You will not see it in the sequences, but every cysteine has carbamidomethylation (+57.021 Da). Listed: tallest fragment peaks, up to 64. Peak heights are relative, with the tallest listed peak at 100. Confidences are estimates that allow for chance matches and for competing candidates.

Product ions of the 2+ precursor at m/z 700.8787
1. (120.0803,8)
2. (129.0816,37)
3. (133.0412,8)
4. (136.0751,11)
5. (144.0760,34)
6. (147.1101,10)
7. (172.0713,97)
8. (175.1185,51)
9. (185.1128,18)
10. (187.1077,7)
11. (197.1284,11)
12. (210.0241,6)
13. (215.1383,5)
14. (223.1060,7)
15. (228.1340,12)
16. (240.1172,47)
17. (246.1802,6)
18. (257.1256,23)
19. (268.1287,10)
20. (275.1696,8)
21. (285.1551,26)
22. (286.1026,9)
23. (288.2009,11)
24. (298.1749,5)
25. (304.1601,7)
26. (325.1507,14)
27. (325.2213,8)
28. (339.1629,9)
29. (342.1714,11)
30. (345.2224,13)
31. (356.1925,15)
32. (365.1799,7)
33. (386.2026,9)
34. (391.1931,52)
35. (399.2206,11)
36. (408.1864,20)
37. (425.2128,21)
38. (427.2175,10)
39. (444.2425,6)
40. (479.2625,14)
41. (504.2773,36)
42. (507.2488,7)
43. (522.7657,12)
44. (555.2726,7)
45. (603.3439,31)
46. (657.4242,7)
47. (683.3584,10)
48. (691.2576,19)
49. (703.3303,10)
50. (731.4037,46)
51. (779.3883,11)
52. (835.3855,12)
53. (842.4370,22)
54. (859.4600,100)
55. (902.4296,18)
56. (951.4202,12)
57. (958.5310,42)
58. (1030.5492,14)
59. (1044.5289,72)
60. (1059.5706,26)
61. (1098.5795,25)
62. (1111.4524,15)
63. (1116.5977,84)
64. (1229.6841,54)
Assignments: {"175.1185": "y1 +R", "304.1601": "y2 +E", "391.1931": "y3 +S", "504.2773": "y4 +I", "603.3439": "y5 +V", "731.4037": "y6 +Q", "859.4600": "y7 +Q", "958.5310": "y8 +V", "1059.5706": "y9 +T", "1116.5977": "y10 +G", "1229.6841": "y11 +L", "172.0713": "b1 +[+43.0058]-Q", "285.1551": "b2 +L", "842.4370": "y7-NH3", "1098.5795": "y10-H2O", "268.1287": "b2-NH3", "325.1507": "b3-NH3", "425.2128": "b4-H2O", "144.0760": "a1", "228.1340": "VQ internal", "257.1256": "QQ internal", "356.1925": "VQQ internal", "386.2026": "GTVQ internal"}
Candidate: [+43.0058]-QLGTVQQVISER
Reliability: 0.80
Alternative assignments: none close
Measured neutral mass: 1399.743 Da

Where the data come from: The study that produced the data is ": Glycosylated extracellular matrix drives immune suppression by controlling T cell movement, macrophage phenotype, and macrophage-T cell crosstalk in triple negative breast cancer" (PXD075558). The material is from Homo sapiens. Proteolytic enzyme: trypsin. Mass spectrometer: Q Exactive.